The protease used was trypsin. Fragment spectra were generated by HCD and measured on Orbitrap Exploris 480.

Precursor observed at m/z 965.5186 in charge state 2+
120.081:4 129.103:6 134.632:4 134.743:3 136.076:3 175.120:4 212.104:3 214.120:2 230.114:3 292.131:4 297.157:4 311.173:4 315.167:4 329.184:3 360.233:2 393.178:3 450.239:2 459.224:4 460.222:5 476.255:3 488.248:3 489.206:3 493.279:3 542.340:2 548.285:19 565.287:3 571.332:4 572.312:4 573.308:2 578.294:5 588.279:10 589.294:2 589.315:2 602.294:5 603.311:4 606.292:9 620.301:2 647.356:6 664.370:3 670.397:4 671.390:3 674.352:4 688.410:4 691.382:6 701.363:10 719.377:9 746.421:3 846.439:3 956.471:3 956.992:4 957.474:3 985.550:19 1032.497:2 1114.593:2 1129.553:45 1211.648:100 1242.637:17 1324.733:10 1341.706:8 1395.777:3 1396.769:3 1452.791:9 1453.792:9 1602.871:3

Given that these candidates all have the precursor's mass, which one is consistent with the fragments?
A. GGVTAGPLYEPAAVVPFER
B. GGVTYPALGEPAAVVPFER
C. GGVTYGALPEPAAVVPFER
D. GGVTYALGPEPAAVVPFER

C, peptide GGVTYGALPEPAAVVPFER.

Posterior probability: 99%
Peaks accounted for: 175.120: y(1) +R | 548.285: y(4) +PFE | 647.356: y(5) +V | 746.421: y(6) +V | 985.550: y(9) +PAA | 493.279: y(9)²⁺ | 1114.593: y(10) +E | 1211.648: y(11) +P | 1324.733: y(12) +L | 1395.777: y(13) +A | 1452.791: y(14) +G | 214.120: b(3) +GGV | 315.167: b(4) +T | 606.292: b(7) +YGA | 719.377: b(8) +L | 297.157: b(4)-H2O | 460.222: b(5)-H2O | 588.279: b(7)-H2O | 701.363: b(8)-H2O | 578.294: a(7) | 691.382: a(8) | 956.992: p-NH3²⁺ | 292.131: internal YGA | 393.178: internal TYGA | 120.081: Imm-F | 136.076: Imm-Y | 1396.769: y(13) M+1 | 1453.792: y(14) M+1